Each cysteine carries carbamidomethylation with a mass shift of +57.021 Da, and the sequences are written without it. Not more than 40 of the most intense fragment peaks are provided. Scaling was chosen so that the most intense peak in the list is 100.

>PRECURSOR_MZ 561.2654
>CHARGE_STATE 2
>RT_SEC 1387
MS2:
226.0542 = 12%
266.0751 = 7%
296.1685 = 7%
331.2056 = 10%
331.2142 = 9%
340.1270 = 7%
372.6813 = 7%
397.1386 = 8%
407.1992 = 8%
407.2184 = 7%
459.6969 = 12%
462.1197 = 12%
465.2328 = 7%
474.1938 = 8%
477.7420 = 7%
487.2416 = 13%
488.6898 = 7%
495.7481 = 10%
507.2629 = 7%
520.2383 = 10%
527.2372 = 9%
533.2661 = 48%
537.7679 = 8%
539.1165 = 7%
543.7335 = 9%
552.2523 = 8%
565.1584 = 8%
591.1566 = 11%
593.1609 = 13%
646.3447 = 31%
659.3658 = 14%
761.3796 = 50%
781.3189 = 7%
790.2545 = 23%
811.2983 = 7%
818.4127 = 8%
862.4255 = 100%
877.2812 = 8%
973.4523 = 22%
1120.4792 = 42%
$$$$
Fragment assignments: 331.2056 is y3 | 533.2661 is y5 | 646.3447 is y6 | 761.3796 is y7 | 862.4255 is y8 | 495.7481 is y9 2+ | 372.6813 is y7-NH3 2+ | 973.4523 is y9-NH3 | 487.2416 is y9-NH3 2+ | 552.2523 is prec-H2O 2+
Putative IDs: {"MQTDLSDGVR": "99%"}
Elemental formula: C44H76N14O18S
Error: -1.8 ppm
Share of listed intensity explained: 49%
Backbone bonds with an ion: 6 of 9
Source protein: Acylamino-acid-releasing enzyme (CCNA_01100, A0A0H3C6H0)
Position in protein: 467-476
Residues whose order the peaks leave open: S6-D7, G8-R10

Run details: The sample is from Caulobacter vibrioides NA1000. Recorded for this sample: strain: NA1000; material: whole cells. The digesting enzyme was trypsin. The instrument was timsTOF Pro.